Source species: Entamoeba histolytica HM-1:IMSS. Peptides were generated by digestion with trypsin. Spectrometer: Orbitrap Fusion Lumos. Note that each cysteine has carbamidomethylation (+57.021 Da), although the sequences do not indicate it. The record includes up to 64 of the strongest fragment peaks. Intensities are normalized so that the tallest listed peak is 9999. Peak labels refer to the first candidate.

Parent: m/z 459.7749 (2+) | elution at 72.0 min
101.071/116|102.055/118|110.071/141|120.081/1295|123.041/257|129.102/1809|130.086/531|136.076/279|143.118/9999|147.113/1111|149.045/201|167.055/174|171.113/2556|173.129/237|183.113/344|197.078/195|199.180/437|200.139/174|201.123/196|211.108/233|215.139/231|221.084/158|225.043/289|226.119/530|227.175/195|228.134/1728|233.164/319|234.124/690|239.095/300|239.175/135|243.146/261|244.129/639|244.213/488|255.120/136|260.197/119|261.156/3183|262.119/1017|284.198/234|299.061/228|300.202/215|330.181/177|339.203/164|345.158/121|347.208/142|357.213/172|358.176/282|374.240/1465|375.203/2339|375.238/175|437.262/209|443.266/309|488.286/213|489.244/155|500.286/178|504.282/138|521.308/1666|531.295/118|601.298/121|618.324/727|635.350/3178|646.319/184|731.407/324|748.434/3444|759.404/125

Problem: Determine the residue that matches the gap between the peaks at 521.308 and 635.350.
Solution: The spacing of 114.042 matches asparagine (N), whose residue mass is 114.043.

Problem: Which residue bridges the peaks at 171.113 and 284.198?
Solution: Delta = 113.085; match: leucine or isoleucine (L/I) (residue mass 113.084).

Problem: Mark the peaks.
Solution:
* 147.113 = y1+
* 261.156 = y2+
* 374.240 = y3+
* 521.308 = y4+
* 635.350 = y5+
* 748.434 = y6+
* 171.113 = b2+
* 284.198 = b3+
* 129.102 = y1-H2O+
* 130.086 = y1-NH3+
* 243.146 = y2-H2O+
* 244.129 = y2-NH3+
* 357.213 = y3-NH3+
* 504.282 = y4-NH3+
* 618.324 = y5-NH3+
* 731.407 = y6-NH3+
* 143.118 = a2+
* 199.180 = internal LL-CO
* 200.139 = internal LN-CO
* 227.175 = internal LL
* 228.134 = internal LN
* 234.124 = internal NF-CO
* 262.119 = internal NF
* 375.203 = internal LNF
* 488.286 = internal LLNF
* 489.244 = internal NFLN
* 120.081 = imm. F

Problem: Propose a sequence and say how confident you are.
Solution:
1) GLLNFLNK (high)